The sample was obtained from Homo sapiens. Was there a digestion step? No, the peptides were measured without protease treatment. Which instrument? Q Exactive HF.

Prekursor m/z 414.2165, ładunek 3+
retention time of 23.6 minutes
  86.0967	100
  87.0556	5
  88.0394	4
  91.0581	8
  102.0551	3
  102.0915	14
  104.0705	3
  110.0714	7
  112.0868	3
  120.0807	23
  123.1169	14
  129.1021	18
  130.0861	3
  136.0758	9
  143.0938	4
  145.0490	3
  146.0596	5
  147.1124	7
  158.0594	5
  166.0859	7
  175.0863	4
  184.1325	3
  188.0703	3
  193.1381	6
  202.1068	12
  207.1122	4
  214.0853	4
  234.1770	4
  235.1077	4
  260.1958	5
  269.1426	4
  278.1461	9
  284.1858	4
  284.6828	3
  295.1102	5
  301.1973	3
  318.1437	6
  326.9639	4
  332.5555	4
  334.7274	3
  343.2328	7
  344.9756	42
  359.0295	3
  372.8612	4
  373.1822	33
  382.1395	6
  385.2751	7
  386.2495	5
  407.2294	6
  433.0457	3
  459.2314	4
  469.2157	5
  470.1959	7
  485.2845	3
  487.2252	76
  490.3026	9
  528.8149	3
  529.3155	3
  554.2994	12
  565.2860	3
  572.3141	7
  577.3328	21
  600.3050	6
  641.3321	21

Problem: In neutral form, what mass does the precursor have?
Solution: Evaluating 3 × (m/z − 1.00728) gives 1239.628 Da.

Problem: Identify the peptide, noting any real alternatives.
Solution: RTDNISFM(+15.99)LK (prob. 0.99)

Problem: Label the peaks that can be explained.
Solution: imm. L/I = 86.0967, imm. N = 87.0556, imm. D = 88.0394, imm. R-NH3 = 112.0868, imm. F = 120.0807, y1-H2O = 129.1021, y1-NH3 = 130.0861, y1 = 147.1124, b4-H2O²⁺ = 235.1077, y2 = 260.1958, y4-NH3²⁺ = 269.1426, internal FM(+15.99) = 295.1102, y3-CH4SO = 343.2328, b3 = 373.1822, internal SFM(+15.99) = 382.1395, y3 = 407.2294, a4 = 459.2314, b4-H2O = 469.2157, b4-NH3 = 470.1959, b4 = 487.2252, y4-CH4SO = 490.3026, y4 = 554.2994, a5 = 572.3141, y5-CH4SO = 577.3328, b5 = 600.3050, y5 = 641.3321

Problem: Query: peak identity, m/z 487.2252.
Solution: The ion observed at m/z 487.2252 is b4. It represents the first 4 residues (RTDN), charge 1+.

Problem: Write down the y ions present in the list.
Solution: y1, y2, y3, y4 and y5.

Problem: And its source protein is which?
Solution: Tyrosine-protein kinase JAK1 (JAK1, P23458), residues 532 to 541.

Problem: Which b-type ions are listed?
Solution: b3, b4 and b5.